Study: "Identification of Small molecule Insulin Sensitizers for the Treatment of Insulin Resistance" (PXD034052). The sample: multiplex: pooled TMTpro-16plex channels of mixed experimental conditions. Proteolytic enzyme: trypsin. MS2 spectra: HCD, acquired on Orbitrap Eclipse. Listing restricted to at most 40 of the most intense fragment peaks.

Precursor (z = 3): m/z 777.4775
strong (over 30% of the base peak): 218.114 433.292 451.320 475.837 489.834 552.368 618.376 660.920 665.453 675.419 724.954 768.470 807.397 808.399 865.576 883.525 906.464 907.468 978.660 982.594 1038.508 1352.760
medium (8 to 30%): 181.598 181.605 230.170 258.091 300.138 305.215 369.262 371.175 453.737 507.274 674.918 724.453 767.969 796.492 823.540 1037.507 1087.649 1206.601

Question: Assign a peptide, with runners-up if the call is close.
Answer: (+304.21)-K(+304.21)QIPC(+57.02)IVSMLTK(+304.21) (confidence 99%)

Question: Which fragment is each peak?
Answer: {"258.091": "int PC(+57.02)", "305.215": "intact tag", "369.262": "b1++", "371.175": "int IPC(+57.02)", "433.292": "b2++", "451.320": "y1", "489.834": "b3++", "552.368": "y2", "618.376": "b5++", "665.453": "y3", "674.918": "b6++", "675.419": "b6++ 13C", "724.453": "b7++", "724.954": "b7++ 13C", "767.969": "b8++", "768.470": "b8++ 13C", "796.492": "y4", "865.576": "b2", "883.525": "y5", "978.660": "b3", "982.594": "y6", "1352.760": "y9"}